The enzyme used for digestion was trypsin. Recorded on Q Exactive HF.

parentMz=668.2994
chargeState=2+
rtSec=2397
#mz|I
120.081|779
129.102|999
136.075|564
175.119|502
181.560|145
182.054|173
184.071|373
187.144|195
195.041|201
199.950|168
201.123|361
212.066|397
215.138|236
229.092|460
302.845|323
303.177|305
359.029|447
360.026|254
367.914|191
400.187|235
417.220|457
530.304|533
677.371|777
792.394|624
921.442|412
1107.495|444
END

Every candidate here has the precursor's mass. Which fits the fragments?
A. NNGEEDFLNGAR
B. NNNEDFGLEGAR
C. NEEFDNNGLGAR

(A)

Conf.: 0.99
Assignments: 175.119: y1+ +R | 303.177: y3+ +GA | 417.220: y4+ +N | 530.304: y5+ +L | 677.371: y6+ +F | 792.394: y7+ +D | 921.442: y8+ +E | 1107.495: y10+ +GE | 229.092: b2+ +NN | 400.187: y4-NH3+ | 212.066: b2-NH3+ | 120.081: imm(F)